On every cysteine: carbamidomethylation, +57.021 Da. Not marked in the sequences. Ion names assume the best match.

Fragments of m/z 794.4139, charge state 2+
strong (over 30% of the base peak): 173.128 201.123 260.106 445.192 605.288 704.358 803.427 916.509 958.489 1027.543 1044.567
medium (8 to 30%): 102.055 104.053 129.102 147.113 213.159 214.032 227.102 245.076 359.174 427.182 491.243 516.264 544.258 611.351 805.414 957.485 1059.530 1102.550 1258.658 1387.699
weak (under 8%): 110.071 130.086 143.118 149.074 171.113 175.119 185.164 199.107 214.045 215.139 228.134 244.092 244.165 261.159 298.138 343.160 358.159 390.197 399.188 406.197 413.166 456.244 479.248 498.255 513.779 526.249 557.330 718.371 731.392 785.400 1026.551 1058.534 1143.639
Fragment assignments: 102.055 [imm(E)]; 129.102 [y1-H2O]; 130.086 [y1-NH3]; 147.113 [y1]; 173.128 [a2]; 185.164 [internal LV-CO]; 201.123 [b2]; 213.159 [internal LV]; 228.134 [internal VQ]; 244.092 [internal NE]; 245.076 [internal ED]; 343.160 [internal DVQ]; 358.159 [internal IED]; 390.197 [y3]; 427.182 [b4-H2O]; 445.192 [b4]; 456.244 [internal DVQL]; 491.243 [y4]; 513.779 [y9-H2O²⁺]; 516.264 [a5]; 526.249 [b5-H2O]; 544.258 [b5]; 605.288 [y5]; 704.358 [y6]; 785.400 [b7]; 803.427 [y7]; 916.509 [y8]; 1026.551 [y9-H2O]; 1027.543 [y9-NH3]; 1044.567 [y9]; 1143.639 [y10]; 1258.658 [y11]; 1387.699 [y12]
Sequence: SIEDVQLVVNTNEK
How sure: 0.99
Also possible: none close
Modified residues: none; Calculated mass: 1586.8152 Da; Share of listed intensity explained: 66%; Protein match: tRNA 2'-phosphotransferase 1 (Trpt1, Q8K3A2); Position in protein: 66-79; Taxon: Mus musculus; Precursor neutral mass: 1586.813 Da; Specificity: one end was not made by the enzyme; Residues whose order the peaks leave open: S1-I2, N12-E13

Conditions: Species sampled: Mus musculus. Recorded for this sample: material: brain lysate; extract: RNA pulldown eluate (biotin elution). Cleavage enzyme: trypsin. MS/MS acquired on Q Exactive HF.